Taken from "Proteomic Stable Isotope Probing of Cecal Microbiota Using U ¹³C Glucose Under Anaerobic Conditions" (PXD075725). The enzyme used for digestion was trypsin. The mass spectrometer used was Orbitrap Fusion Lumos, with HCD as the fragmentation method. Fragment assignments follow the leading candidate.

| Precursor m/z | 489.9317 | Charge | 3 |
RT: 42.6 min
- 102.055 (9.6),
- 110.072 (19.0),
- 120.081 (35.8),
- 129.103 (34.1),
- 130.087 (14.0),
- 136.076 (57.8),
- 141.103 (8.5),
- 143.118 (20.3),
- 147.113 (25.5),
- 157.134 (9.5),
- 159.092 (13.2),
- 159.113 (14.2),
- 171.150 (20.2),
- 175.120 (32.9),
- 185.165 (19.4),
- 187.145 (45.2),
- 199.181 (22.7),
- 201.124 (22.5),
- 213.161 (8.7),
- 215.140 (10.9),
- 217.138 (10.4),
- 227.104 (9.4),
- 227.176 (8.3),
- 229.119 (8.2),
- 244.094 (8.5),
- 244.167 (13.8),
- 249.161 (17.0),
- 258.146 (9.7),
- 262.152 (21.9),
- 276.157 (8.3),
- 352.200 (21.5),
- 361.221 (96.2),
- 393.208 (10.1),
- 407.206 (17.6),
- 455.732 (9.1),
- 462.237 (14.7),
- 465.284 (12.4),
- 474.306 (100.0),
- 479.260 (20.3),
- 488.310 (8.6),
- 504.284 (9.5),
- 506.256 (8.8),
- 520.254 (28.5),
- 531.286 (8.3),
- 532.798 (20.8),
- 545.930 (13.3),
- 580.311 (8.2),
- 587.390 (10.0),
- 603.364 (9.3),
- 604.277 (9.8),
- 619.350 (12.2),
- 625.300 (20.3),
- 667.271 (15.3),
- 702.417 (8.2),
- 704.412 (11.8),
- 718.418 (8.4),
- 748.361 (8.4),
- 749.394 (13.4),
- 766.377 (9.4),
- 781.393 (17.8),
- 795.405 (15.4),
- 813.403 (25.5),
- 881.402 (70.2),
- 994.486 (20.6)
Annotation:
102.06: imm. E
110.07: imm. H
175.12: y1
187.15: a2
215.14: b2
262.15: y2
352.20: b3
361.22: y3
465.28: b4
474.31: y4
479.26: internal IHID
580.31: b5
587.39: y5
702.42: y6
748.36: b7-H2O
766.38: b7
881.40: b8
994.49: b9
Possible sequences:
1. TIHIDGEDIIVSR [99%]
Modified residues: none
Theoretical neutral mass: 1466.7729 Da
Intensity explained: 42%
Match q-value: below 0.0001
Neutral mass: 1466.773 Da